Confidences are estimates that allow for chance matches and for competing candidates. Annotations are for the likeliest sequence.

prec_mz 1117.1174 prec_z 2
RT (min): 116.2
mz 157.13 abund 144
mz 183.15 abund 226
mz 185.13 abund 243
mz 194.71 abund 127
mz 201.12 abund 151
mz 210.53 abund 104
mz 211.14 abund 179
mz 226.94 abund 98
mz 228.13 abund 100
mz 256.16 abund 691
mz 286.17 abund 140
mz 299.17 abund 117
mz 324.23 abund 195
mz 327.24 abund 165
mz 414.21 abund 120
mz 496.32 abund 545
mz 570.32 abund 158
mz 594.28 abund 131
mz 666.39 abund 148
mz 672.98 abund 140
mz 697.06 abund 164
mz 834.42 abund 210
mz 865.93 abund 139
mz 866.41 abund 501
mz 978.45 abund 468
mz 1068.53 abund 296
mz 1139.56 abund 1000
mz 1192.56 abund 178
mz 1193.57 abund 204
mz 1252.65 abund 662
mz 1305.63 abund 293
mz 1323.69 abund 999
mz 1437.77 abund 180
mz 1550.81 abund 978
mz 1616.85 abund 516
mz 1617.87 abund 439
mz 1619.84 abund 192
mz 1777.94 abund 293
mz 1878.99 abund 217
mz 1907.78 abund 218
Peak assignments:
- a2, 157.13
- b2, 185.13
- internal-VT, 201.12
- internal-NI, 228.13
- b3, 256.16
- internal-NLA, 299.17
- y4, 496.32
- b6, 570.32
- b7-NH3, 666.39
- y9, 1068.53
- y10, 1139.56
- y11, 1252.65
- y12, 1323.69
- y14, 1550.81
- y16, 1777.94
- y17, 1878.99
Possible sequences:
1. ALAVTNINLAIANDEVDHLVK 0.99
Modified residues: none; Mass error: +4.0 ppm; Share of listed intensity explained: 56%; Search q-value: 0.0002; Order not fixed by the main ion series: A1-L2, N8-L9, N13-D17, H18-K21

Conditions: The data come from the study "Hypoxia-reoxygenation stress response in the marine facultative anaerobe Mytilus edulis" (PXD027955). Sampled organism(s): Mytilus edulis. Protein digestion was performed with trypsin. Mass spectrometer used: Q Exactive.